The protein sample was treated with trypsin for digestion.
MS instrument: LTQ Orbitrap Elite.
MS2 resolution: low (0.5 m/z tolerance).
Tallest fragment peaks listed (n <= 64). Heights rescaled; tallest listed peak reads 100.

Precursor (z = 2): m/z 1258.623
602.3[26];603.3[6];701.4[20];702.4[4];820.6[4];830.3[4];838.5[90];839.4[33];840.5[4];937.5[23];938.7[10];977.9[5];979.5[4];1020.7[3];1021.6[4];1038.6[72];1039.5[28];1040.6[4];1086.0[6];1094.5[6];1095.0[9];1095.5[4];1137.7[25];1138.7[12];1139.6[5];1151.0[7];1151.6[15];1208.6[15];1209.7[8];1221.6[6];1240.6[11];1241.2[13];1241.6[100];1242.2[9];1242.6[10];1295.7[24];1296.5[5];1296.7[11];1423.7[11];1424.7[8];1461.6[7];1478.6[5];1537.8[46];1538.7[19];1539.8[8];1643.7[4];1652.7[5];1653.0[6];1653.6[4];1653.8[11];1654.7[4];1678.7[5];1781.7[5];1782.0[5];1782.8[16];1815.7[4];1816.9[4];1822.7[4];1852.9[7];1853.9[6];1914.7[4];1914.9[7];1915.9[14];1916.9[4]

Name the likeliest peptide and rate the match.
SQIFSTAEDNQSAVTVHVLQGER
Est. probability: 99%

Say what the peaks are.
838.5 → y7+
1038.6 → y9+
1537.8 → y14+
839.4 → y7+ isotope
1039.5 → y9+ isotope
602.3 → y5+
1137.7 → y10+
1295.7 → y12+
937.5 → y8+
701.4 → y6+
1538.7 → y14+ isotope
1208.6 → y11+
1138.7 → y10+ isotope
1423.7 → y13+
938.7 → y8+ isotope
1095.0 → y20++
1209.7 → y11+ isotope
1424.7 → y13+ isotope
1914.9 → b18+
1852.9 → y17+
1151.0 → y21++
1461.6 → b14-NH3+
1221.6 → b11+
1853.9 → y17+ isotope
603.3 → y5+ isotope
1653.0 → y15+
1678.7 → b16+
1782.0 → y16+
1478.6 → b14+
1296.5 → y12+ isotope
702.4 → y6+ isotope
1021.6 → y9-NH3+
820.6 → y7-H2O+
1816.9 → b17+ isotope
979.5 → b9+
1815.7 → b17+

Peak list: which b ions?
b9, b11, b14, b16, b17 and b18.

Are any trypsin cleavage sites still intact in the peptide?
None.

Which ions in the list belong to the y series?
y5, y6, y7, y8, y9, y10, y11, y12, y13, y14, y15, y16, y17, y20 and y21.